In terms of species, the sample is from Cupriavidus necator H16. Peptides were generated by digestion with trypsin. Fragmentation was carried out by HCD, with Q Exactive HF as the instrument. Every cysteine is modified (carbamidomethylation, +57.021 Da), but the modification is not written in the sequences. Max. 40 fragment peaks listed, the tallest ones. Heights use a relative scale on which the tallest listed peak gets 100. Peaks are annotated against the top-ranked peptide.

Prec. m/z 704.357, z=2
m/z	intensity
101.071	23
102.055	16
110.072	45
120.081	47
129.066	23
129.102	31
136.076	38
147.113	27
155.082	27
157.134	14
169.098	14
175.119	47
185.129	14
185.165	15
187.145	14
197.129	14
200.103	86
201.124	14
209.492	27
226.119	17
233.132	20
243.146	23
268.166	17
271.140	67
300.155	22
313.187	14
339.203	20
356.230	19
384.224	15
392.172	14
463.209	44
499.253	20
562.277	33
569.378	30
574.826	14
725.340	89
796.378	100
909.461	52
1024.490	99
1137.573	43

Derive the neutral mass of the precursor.
1406.699 Da, where the mass equals 2 times (m/z − 1.00728).

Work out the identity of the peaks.
a2	101.071
b2	129.066
Y immonium	136.076
internal AL-CO	157.134
y1	175.119
internal AL	185.129
b3	200.103
a4	243.146
b4	271.140
internal ALD	300.155
a5	356.230
b5	384.224
y3	392.172
y4	463.209
b6	499.253
y5	562.277
y6	725.340
y7	796.378
y8	909.461
y9	1024.490
y10	1137.573

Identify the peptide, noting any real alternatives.
GAAALDLAYVACGR (near certain, 99%)

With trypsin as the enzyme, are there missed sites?
Zero missed sites.

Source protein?
Inositol-1-monophosphatase (suhB, Q0KCB6), residues 189 to 202.

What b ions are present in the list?
b2, b3, b4, b5 and b6.